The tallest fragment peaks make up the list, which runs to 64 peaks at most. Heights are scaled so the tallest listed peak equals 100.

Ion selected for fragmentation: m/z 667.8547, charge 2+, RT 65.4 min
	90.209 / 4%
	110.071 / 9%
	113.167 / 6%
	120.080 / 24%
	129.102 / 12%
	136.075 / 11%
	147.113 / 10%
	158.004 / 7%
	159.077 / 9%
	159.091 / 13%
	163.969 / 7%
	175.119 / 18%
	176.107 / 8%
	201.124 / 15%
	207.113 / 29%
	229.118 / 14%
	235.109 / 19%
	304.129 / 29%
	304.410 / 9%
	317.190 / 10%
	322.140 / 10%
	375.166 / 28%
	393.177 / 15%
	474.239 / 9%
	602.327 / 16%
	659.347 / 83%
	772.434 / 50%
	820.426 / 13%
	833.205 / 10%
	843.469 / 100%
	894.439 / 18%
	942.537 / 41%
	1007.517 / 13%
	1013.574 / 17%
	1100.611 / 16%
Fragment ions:
ion	m/z
y1 +R	175.12
y3 +AA	317.19
y6 +GVE	602.33
y7 +G	659.35
y8 +L	772.43
y9 +A	843.47
y10 +V	942.54
y11 +A	1013.57
y12 +S	1100.61
b2 +SF	235.11
b3 +S	322.14
b4 +A	393.18
b3-H2O	304.13
b4-H2O	375.17
b5-H2O	474.24
a2	207.11
SA internal	159.08
VE-CO internal	201.12
VE internal	229.12
Imm-F	120.08
Putative peptide: SFSAVALGGVEAAR
Probability correct: 99%
Elemental formula: C58H95N17O19 | Calculated monoisotopic mass: 1333.6990 Da | Precursor mass error: -3.1 ppm | Share of listed intensity explained: 79% | Measured neutral mass: 1333.695 Da | Order taken from the database: S1-F2, G9-E11

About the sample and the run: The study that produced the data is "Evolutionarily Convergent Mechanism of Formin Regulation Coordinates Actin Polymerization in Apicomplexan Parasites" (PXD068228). Sample organism: Toxoplasma gondii ME49. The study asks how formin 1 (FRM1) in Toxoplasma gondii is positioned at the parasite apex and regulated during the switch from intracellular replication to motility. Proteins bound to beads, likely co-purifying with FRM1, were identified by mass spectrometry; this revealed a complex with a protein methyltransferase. The sample: strain: ME49; extract: in-gel tryptic digest. Protease for the digest: trypsin. The instrument in this experiment was Orbitrap Eclipse.